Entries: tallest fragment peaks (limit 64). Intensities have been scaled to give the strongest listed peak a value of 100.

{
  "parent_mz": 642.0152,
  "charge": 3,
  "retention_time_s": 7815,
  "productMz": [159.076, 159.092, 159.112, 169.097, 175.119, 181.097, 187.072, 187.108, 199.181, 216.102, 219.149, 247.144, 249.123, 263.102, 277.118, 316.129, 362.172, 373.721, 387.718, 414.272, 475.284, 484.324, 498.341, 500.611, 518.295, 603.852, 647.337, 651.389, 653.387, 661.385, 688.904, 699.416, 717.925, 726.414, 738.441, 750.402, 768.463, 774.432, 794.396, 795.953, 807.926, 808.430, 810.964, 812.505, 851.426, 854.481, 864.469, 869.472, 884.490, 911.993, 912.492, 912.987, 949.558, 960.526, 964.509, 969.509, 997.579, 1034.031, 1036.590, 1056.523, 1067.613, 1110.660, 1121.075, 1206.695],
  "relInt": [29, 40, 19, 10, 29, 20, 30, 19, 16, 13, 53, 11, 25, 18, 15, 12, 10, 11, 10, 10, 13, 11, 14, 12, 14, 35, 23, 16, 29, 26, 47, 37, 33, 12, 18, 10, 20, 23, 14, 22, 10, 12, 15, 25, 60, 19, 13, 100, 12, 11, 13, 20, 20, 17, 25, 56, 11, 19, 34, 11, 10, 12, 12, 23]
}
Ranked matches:
#1 GEFDVAVGISHITNPLVR	high, 99%
Mods: none | Explained intensity: 31% | Cleavages seen: 12 of 17 | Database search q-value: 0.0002 | Protein's organism: Aquifex aeolicus | Measured neutral mass: 1923.024 Da | Order taken from the database: G1-E2, G8-I9, T13-N14, P15-V17
Peaks accounted for: y1 (175.119); y4 (484.324); y6 (699.416); y7 (812.505); y8 (949.558); y8++ (475.284); y9 (1036.590); y11 (1206.695); y11++ (603.852); y12++ (653.387); y13++ (688.904); y14++ (738.441); y15++ (795.953); b2 (187.072); b3-H2O (316.129); a2 (159.076); int(FDV) (362.172)

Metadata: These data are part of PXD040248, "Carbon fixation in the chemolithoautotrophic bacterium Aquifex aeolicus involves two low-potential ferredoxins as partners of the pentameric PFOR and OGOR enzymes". The sample was taken from Aquifex aeolicus. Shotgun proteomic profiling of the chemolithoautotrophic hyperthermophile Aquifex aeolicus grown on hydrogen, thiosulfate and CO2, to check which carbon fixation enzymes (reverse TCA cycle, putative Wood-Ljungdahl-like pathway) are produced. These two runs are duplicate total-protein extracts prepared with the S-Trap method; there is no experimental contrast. Experimental condition: strain: VF5; material: cells; medium: SME mineral medium with H2/CO2 and thiosulfate; time: late exponential phase; extract: soluble fraction. Proteolytic enzyme: trypsin. The fragmentation method was HCD, and the measurements were made on Q Exactive.